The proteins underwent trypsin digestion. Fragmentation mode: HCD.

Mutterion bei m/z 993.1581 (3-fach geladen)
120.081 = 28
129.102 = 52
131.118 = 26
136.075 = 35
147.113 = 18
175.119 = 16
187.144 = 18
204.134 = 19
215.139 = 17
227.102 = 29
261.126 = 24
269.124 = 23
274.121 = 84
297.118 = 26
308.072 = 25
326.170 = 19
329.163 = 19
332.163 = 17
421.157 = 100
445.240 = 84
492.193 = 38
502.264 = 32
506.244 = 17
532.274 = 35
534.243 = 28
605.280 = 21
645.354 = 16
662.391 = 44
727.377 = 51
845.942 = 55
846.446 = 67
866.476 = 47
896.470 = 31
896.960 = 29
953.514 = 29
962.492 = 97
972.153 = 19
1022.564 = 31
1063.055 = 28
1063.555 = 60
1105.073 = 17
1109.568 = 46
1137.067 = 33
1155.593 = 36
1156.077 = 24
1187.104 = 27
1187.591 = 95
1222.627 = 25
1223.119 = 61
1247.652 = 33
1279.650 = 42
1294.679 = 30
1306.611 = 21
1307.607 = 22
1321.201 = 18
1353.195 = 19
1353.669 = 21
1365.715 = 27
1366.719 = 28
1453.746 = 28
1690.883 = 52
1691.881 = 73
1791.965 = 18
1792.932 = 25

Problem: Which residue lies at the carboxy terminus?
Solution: Residue: lysine (K).

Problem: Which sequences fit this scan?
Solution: IC(cam)M(ox)LATM(ox)GYITPEVAGKFPGYLSPSNK (99%)

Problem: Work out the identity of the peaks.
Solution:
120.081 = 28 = immonium F
129.102 = 52 = y1-H2O
131.118 = 26 = n/a
136.075 = 35 = immonium Y
147.113 = 18 = y1
175.119 = 16 = n/a
187.144 = 18 = n/a
204.134 = 19 = n/a
215.139 = 17 = n/a
227.102 = 29 = n/a
261.126 = 24 = n/a
269.124 = 23 = n/a
274.121 = 84 = b2
297.118 = 26 = n/a
308.072 = 25 = n/a
326.170 = 19 = int PEV
329.163 = 19 = n/a
332.163 = 17 = int M(ox)LA
421.157 = 100 = b3
445.240 = 84 = y4
492.193 = 38 = int C(cam)M(ox)LA
502.264 = 32 = n/a
506.244 = 17 = a4
532.274 = 35 = y5
534.243 = 28 = b4
605.280 = 21 = b5
645.354 = 16 = y6
662.391 = 44 = n/a
727.377 = 51 = n/a
845.942 = 55 = y16++
846.446 = 67 = y16++ isotope
866.476 = 47 = n/a
896.470 = 31 = y17++
896.960 = 29 = n/a
953.514 = 29 = n/a
962.492 = 97 = y9
972.153 = 19 = n/a
1022.564 = 31 = n/a
1063.055 = 28 = y20++
1063.555 = 60 = y20++ isotope
1105.073 = 17 = n/a
1109.568 = 46 = y10
1137.067 = 33 = n/a
1155.593 = 36 = n/a
1156.077 = 24 = n/a
1187.104 = 27 = y22++
1187.591 = 95 = n/a
1222.627 = 25 = y23++
1223.119 = 61 = y23++ isotope
1247.652 = 33 = n/a
1279.650 = 42 = n/a
1294.679 = 30 = y12
1306.611 = 21 = n/a
1307.607 = 22 = n/a
1321.201 = 18 = n/a
1353.195 = 19 = n/a
1353.669 = 21 = n/a
1365.715 = 27 = y13
1366.719 = 28 = y13 isotope
1453.746 = 28 = n/a
1690.883 = 52 = y16
1691.881 = 73 = y16 isotope
1791.965 = 18 = n/a
1792.932 = 25 = n/a